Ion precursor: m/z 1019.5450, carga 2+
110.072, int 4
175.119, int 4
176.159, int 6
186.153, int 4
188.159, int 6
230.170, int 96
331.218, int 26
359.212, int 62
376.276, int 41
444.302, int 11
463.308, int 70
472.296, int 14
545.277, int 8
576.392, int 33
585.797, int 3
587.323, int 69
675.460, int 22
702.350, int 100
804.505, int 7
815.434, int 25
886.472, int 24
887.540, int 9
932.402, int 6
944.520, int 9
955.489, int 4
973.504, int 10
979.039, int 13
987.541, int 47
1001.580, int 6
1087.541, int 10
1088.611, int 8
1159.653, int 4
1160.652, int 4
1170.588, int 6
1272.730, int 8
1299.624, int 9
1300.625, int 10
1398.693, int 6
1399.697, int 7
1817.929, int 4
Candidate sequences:
  [TMT6plex]-EIDDLASNM[Oxidation]EVISK[TMT6plex] | 0.99
PTMs: a TMT 6/10/11-plex tag on the N-terminus, oxidation on M9 and a TMT 6/10/11-plex tag on K14 | Theoretical neutral mass: 2037.0706 Da | Precursor mass error: +2.4 ppm | Intensity explained: 92% | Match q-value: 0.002 | From protein: Myosin-1 (Myh1, Q5SX40) | Residues: 1234-1247 | Protein's organism: Mus musculus | Observed mass: 2037.075 Da | Peptide ends: one end was not made by the enzyme
Annotation: y1 376.28; y2 463.31; y3 576.39; y4 675.46; y5 804.51; b1 359.21; b2 472.30; b3 587.32; b4 702.35; b5 815.43; b6 886.47; b7 973.50; b8 1087.54; y6-CH4SO 887.54; y7-CH4SO 1001.58; y8-CH4SO 1088.61; y9-CH4SO 1159.65; y10-CH4SO 1272.73; b7-H2O 955.49; b9-CH4SO 1170.59; b10-CH4SO 1299.62; b11-CH4SO 1398.69; a1 331.22; a2 444.30; precursor-CH4SO^2 987.54; tag ion 230.17; y9-CH4SO+i 1160.65; b10-CH4SO+i 1300.63; b11-CH4SO+i 1399.70

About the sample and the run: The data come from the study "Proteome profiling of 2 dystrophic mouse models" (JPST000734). The sample derives from Mus musculus. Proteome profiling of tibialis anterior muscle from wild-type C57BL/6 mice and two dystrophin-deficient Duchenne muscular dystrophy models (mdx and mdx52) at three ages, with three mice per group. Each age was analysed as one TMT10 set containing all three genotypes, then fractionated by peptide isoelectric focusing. The sample: strain: C57BL/6 background; material: tibialis anterior muscle; health: mixed: healthy and Duchenne muscular dystrophy models; multiplexed genotypes: wild type, mdx, mdx52 (3 mice each); fraction: IEF fraction 08. Digestion enzyme: trypsin. Measured on Q Exactive (HCD).